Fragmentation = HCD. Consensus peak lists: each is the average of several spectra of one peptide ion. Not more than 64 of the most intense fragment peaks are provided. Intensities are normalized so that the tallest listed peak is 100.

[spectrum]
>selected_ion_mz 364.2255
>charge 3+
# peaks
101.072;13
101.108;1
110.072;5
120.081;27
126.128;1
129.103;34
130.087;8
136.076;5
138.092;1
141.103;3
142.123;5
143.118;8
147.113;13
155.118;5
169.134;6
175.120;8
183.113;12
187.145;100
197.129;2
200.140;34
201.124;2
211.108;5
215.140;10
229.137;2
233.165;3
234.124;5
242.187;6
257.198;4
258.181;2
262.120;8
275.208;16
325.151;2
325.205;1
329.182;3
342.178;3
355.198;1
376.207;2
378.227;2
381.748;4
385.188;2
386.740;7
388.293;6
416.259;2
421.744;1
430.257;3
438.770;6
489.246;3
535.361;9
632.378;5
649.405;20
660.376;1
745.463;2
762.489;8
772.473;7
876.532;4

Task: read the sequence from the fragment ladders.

In neutral form, the 3+ precursor at m/z 364.2255 has a mass of 1089.655 Da.

With water plus a proton (19.018) as the starting point, the y ladder from the C-terminus reads:
y1 147.113: +128.095 = K
y2 275.208: +128.095 = K
y3 388.293: +113.085 = L/I
y4 535.361: +147.068 = F
y5 649.405: +114.044 = N
y6 762.489: +113.084 = L/I
y7 876.532: +114.043 = N
Whole peptide (MH+) minus the last y ion: 214.13 = a gap that may be L/I + T (this step gives no order)

Take a proton (1.007) as the start and read the b series from the N-terminus:
b2 215.140: +214.133 = a gap that may be L/I + T (this step gives no order)
b3 329.182: +114.042 = N

Together the steps give (214.133 Da)NLNFLKK, with each open stretch written as its mass. L is written for L/I.

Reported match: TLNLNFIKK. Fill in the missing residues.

214.133 = TL (calculated 214.132)
Total: 1089.655 Da calculated, 1089.655 Da from the precursor.

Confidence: confident, 99%
What each peak is: K immonium 101.108, F immonium 120.081, y1-H2O 129.103, y1-NH3 130.087, y1 147.113, a2 187.145, b2-H2O 197.129, b2 215.140, internal NF-CO 234.124, internal IK 242.187, y2-H2O 257.198, y2-NH3 258.181, internal NF 262.120, y2 275.208, y5²⁺ 325.205, b3 329.182, internal NLN 342.178, y6²⁺ 381.748, y3 388.293, y7-NH3²⁺ 430.257, y7²⁺ 438.770, internal NLNF 489.246, y4 535.361, y5-NH3 632.378, y5 649.405, y6-NH3 745.463, y6 762.489, y7 876.532